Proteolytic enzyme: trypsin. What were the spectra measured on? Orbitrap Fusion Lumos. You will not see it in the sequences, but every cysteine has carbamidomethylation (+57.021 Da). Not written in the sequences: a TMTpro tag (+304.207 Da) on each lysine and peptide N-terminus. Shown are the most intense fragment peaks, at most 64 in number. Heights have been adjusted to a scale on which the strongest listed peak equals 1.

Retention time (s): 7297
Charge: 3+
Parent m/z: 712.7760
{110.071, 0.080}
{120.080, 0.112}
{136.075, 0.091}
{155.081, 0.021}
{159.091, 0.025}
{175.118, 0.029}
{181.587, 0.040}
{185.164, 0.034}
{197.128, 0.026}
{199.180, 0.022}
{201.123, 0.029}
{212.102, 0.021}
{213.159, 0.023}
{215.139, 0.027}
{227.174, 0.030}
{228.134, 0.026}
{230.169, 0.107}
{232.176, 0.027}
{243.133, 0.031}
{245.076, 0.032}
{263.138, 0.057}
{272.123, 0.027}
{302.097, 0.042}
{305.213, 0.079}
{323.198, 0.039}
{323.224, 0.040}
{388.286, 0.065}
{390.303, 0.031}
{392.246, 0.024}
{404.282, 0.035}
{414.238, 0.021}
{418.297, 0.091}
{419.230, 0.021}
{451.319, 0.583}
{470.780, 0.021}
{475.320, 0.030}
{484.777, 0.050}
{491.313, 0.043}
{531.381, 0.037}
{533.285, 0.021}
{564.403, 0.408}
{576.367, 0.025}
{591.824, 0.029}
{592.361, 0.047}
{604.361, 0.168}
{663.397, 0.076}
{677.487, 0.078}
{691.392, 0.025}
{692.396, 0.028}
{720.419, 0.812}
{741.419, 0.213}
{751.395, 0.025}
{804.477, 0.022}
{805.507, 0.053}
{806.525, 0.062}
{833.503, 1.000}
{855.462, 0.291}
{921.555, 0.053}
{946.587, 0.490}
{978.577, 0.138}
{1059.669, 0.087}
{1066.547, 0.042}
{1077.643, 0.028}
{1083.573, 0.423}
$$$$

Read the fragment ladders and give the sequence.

Converting the precursor at m/z 712.7760 (3+) to neutral mass gives 2135.306 Da.

y series, C-terminal residue first, counted from water plus a proton (19.018):
y1 451.319: +432.301 = K(+304.21)
y2 564.403: +113.084 = L/I
y3 677.487: +113.084 = L/I
y4 806.525: +129.038 = E
y5 921.555: +115.030 = D
y6 978.577: +57.022 = G
y7 1077.643: +99.066 = V
MH+ - last y ion: 1058.67 = a stretch of undetermined residues

Take a proton (1.007) as the start and read the b series from the N-terminus:
b1 392.246: +391.239 = S with the terminal +304.21
b2 491.313: +99.067 = V
b3 592.361: +101.048 = T
b4 663.397: +71.036 = A
b5 720.419: +57.022 = G
b6 833.503: +113.084 = L/I
b7 946.587: +113.084 = L/I
b8 1059.669: +113.082 = L/I

The peptide comes out as SVTAGIIIVGDEILK, calculated mass 2135.306 Da. Caveat: nothing in these steps tells L from I.

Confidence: 0.99
Matched peaks: 185.164 -> internal-IV-CO; 199.180 -> internal-II-CO; 201.123 -> internal-VT; 213.159 -> internal-IV; 215.139 -> internal-EI-CO; 227.174 -> internal-II; 243.133 -> internal-EI; 245.076 -> internal-DE; 272.123 -> internal-VGD; 302.097 -> internal-GDE; 305.213 -> whole tag; 392.246 -> b1; 451.319 -> y1; 491.313 -> b2; 564.403 -> y2; 592.361 -> b3; 663.397 -> b4; 677.487 -> y3; 720.419 -> b5; 805.507 -> a6; 806.525 -> y4; 833.503 -> b6; 921.555 -> y5; 946.587 -> b7; 978.577 -> y6; 1059.669 -> b8; 1077.643 -> y7